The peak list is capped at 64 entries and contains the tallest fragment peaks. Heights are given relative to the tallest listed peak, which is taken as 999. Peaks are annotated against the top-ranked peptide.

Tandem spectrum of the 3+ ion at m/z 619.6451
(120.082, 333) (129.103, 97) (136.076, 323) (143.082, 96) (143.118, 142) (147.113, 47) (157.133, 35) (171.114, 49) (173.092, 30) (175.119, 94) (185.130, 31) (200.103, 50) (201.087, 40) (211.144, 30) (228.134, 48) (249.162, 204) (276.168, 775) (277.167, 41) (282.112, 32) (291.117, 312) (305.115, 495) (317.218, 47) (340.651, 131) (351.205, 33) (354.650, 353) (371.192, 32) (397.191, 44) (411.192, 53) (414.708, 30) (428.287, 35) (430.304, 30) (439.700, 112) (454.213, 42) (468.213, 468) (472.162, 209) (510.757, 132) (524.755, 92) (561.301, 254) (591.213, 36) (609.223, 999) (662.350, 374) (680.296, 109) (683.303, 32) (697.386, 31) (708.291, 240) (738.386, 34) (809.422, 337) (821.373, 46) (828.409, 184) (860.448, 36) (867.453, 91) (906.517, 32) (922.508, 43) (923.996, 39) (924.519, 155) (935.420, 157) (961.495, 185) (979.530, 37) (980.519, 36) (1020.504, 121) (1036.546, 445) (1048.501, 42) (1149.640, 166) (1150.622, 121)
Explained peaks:
ion	m/z
y1 +R	175.119
y2 +T	276.168
y5 +GID	561.301
y6 +T	662.350
y7 +F	809.422
y8 +L	922.508
y9 +G	979.530
y10 +G	1036.546
y11 +L	1149.640
b4	472.162
b5 +H	609.223
b5^2	305.115
b6 +V	708.291
b6^2	354.650
b7 +L	821.373
b7^2	411.192
b8^2 +G	439.700
b9 +G	935.420
b9^2	468.213
b10 +L	1048.501
b10^2	524.755
b5-H2O	591.213
a6	680.296
a10	1020.504
LG-CO internal	143.118
LG internal	171.114
LGG internal	228.134
immonium F	120.082
Sequences that fit:
1) C(+39.99)RGDHVLGGLFTGIDTR: likely, 70%
2) other: long shot, 30%
Observed mass: 1855.913 Da

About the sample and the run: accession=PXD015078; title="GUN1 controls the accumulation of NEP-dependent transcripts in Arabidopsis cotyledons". The sample under study is from Arabidopsis thaliana. Recorded for this sample: strain: Col-0; genotype: wild type; material: seedlings (cotyledons); treatment: none (no lincomycin); time: 6 days after sowing; extract: soluble protein fraction. The enzyme used for digestion was trypsin. Instrument of acquisition: Q Exactive.